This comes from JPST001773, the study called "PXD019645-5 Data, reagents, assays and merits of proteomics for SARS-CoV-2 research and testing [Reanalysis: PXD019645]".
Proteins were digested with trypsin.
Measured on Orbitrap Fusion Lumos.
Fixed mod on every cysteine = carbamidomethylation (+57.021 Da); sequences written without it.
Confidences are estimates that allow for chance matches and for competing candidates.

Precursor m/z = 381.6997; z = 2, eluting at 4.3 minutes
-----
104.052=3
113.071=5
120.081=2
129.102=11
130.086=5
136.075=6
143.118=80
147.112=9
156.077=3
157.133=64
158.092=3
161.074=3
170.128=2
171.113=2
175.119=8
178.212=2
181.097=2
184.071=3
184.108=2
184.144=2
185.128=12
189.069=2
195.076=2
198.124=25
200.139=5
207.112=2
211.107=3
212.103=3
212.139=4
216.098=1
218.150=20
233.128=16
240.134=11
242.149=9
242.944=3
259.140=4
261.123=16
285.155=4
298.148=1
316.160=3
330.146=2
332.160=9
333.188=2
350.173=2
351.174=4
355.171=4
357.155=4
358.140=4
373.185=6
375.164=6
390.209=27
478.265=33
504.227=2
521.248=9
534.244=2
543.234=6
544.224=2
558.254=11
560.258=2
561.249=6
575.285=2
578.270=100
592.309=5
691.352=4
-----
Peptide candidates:
1. ALGMGGTR: 99%
Elemental formula: C30H55N11O10S; Calculated mass: 761.3854 Da; Precursor mass error: -0.7 ppm; Explained intensity: 56%; Bonds covered: 6 of 7; Neutral mass: 761.385 Da
Peak labels:
-----
104.052=3 [M immonium]
113.071=5 [?]
120.081=2 [?]
129.102=11 [?]
130.086=5 [?]
136.075=6 [?]
143.118=80 [int. LG-CO]
147.112=9 [?]
156.077=3 [?]
157.133=64 [a2]
158.092=3 [y1-NH3]
161.074=3 [int. GM-CO]
170.128=2 [?]
171.113=2 [int. LG]
175.119=8 [y1]
178.212=2 [?]
181.097=2 [?]
184.071=3 [?]
184.108=2 [?]
184.144=2 [?]
185.128=12 [b2]
189.069=2 [int. GM]
195.076=2 [?]
198.124=25 [?]
200.139=5 [?]
207.112=2 [?]
211.107=3 [?]
212.103=3 [?]
212.139=4 [?]
216.098=1 [int. GGT]
218.150=20 [?]
233.128=16 [?]
240.134=11 [?]
242.149=9 [b3]
242.944=3 [?]
259.140=4 [y2-NH3]
261.123=16 [?]
285.155=4 [?]
298.148=1 [?]
316.160=3 [y3-NH3]
330.146=2 [?]
332.160=9 [?]
333.188=2 [y3]
350.173=2 [?]
351.174=4 [?]
355.171=4 [?]
357.155=4 [?]
358.140=4 [?]
373.185=6 [?]
375.164=6 [?]
390.209=27 [y4]
478.265=33 [?]
504.227=2 [y5-NH3]
521.248=9 [y5]
534.244=2 [?]
543.234=6 [?]
544.224=2 [?]
558.254=11 [?]
560.258=2 [y6-H2O]
561.249=6 [y6-NH3]
575.285=2 [?]
578.270=100 [y6]
592.309=5 [?]
691.352=4 [y7]
-----